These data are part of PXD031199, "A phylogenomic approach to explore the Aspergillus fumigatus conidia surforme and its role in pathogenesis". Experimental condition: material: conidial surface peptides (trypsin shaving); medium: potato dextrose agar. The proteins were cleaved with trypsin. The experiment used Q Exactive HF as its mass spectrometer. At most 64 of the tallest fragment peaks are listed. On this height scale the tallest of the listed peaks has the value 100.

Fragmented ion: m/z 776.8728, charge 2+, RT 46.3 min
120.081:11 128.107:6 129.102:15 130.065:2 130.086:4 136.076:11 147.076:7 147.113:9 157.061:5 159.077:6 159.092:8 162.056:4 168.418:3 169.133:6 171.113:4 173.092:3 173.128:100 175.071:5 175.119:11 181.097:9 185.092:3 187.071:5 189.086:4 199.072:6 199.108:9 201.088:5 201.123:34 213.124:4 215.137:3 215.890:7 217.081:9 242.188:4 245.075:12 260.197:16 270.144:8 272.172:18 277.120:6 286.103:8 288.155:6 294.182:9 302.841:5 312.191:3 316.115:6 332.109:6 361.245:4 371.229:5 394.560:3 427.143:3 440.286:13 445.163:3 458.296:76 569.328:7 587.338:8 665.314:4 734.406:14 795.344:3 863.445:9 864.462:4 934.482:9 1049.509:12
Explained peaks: y1 +K (147.113), y2 +L (260.197), y3 +T (361.245), y4 +P (458.296), y5 +E (587.338), y6 +F (734.406), y7 +E (863.445), y8 +A (934.482), y9 +D (1049.509), b2 +SL (201.123), b3 +S (288.155), y1-H2O (129.102), y1-NH3 (130.086), y2-H2O (242.188), y4-H2O (440.286), y5-H2O (569.328), b3-H2O (270.144), a2 (173.128), int. SS-CO (147.076), int. SS-H2O (157.061), int. DA-CO (159.077), int. PT-CO (171.113), int. AE-CO (173.092), int. SS (175.071), int. PT-H2O (181.097), int. DA (187.071), int. SE-CO (189.086), int. SE-H2O (199.072), int. PT (199.108), int. AE (201.088), int. TL (215.137), int. SE (217.081), int. ED (245.075), int. EF (277.120), int. PTL-H2O (294.182), int. PTL (312.191), int. EDA (316.115), int. SED (332.109), Imm-F (120.081)
Top candidate: SLSSEDAEFEPTLK (0.99)
Theoretical neutral mass: 1551.7304 Da
Precursor error: +0.4 ppm
Bonds covered: 11 of 13
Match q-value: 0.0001
Stretches of unproven order: S1-L2, S4-E5